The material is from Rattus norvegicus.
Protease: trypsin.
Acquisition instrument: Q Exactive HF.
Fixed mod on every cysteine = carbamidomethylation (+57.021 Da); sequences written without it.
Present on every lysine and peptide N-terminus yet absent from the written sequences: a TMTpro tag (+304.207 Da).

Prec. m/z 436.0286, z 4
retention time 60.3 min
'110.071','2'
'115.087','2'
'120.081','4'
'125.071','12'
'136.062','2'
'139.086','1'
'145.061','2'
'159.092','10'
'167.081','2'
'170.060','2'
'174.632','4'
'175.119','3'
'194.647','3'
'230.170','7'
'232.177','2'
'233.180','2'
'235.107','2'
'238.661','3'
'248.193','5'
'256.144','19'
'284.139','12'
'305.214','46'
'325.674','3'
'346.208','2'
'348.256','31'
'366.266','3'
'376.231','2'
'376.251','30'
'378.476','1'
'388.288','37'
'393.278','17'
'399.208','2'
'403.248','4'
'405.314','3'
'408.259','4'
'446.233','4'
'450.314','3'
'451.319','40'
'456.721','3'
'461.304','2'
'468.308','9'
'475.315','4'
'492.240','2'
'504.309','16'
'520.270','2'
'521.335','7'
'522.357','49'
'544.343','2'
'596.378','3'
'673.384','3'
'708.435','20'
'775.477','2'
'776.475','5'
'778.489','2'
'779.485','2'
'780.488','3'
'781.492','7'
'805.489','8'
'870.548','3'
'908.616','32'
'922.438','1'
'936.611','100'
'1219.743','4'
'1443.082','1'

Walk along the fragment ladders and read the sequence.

The precursor's neutral mass is 1740.085 Da, given m/z 436.0286 and charge 4+.

y series, read from the C-terminus, starting from water plus a proton (19.018):
y1 451.319: +432.301 = K(+304.21)
y2 522.357: +71.038 = A
y3 708.435: +186.078 = W
y4 805.489: +97.054 = P
Gap from the last y ion to MH+: 935.60 = a stretch that the mass alone does not identify

b series, read from the N-terminus, starting from a proton (1.007):
b1 376.251: +375.244 = A with the terminal +304.21
b2 504.309: +128.058 = Q
b3 936.611: +432.302 = K(+304.21)
b5 1219.743: +283.132 = possibly P + W
Mass difference, last b ion to MH+ minus H2O: 503.34 = possibly A + K(+304.21)

AQKPWAK, calculated mass 1740.087 Da, is the peptide that was matched.

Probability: 0.99
Fragment matches: [(159.092, "Imm-W"), (256.144, "int PW-28"), (284.139, "int PW"), (305.214, "cleaved tag"), (346.208, "y3-17^2+"), (348.256, "a1"), (376.251, "b1"), (403.248, "y4^2+"), (451.319, "y1"), (504.309, "b2"), (522.357, "y2"), (708.435, "y3"), (805.489, "y4"), (908.616, "a3"), (936.611, "b3"), (1219.743, "b5")]